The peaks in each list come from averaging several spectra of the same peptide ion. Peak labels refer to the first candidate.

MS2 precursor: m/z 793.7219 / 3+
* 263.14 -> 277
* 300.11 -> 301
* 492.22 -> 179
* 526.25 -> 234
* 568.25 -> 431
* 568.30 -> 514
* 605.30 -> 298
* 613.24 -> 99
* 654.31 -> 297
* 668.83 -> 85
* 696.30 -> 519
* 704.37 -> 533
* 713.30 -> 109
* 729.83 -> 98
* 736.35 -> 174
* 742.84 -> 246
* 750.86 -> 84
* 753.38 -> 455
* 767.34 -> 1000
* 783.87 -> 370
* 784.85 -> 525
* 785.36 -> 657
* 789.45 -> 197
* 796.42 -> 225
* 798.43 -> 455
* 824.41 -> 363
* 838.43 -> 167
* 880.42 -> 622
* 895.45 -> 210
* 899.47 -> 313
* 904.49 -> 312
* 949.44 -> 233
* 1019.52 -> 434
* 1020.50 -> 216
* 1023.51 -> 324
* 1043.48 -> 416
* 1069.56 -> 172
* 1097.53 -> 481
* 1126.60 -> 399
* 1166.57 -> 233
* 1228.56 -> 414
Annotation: 568.25 y4+; 696.30 y5+ +Q; 767.34 y6+ +A; 880.42 y7+ +L; 1043.48 y8+ +Y; 1228.56 y10+ +GQ; 742.84 y12++ +QQ; 1097.53 y20++; 526.25 b6+; 654.31 b7+ +Q; 753.38 b8+ +V; 824.41 b9+ +A; 895.45 b10+ +A; 1023.51 b11+ +Q; 736.35 b8-NH3+; 796.42 a9+; 568.30 PATAQV internal
First choice: NAPATAQVAAQQGQYLAQC(cam)FNK, secure, 99%
Modified residues: carbamidomethylation on C19; Share of listed intensity explained: 51%; Backbone bonds with an ion: 13 of 21; Order taken from the database: N1-A2, P3-A6, G13-Q14, C19-K22

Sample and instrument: This sample is of Zea mays origin. Peptide fragmentation: CID.